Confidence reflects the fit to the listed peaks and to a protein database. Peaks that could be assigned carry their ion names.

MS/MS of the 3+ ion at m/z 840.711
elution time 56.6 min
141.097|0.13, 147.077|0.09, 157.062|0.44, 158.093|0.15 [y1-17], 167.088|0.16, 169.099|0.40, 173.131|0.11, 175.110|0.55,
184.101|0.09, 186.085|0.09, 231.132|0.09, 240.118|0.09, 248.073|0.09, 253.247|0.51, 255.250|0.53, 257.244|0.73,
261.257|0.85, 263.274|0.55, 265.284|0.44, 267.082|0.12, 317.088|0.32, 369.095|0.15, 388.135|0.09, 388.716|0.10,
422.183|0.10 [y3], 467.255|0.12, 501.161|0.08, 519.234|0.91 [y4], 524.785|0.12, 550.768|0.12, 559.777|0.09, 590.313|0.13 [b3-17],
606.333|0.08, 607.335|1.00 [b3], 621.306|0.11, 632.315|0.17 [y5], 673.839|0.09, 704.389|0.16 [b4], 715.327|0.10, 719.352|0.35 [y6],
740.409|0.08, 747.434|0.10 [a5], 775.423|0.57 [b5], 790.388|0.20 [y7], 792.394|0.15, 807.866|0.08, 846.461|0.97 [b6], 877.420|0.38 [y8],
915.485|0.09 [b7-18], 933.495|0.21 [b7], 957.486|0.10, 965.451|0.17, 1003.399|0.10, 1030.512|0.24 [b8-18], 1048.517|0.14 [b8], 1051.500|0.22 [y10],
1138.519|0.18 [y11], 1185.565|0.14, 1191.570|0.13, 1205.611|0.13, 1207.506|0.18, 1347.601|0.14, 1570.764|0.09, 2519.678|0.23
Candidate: [TMTpro]-SQSPAASDC[Carbamidomethyl]SSSSSSASLPSC[Carbamidomethyl]R
Match confidence: 99%
Bond coverage: 14 of 21
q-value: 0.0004
Neutral mass: 2519.111 Da

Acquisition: The sample was obtained from Cricetulus griseus. The peptides come from proteins digested with trypsin. What were the spectra measured on? timsTOF Pro.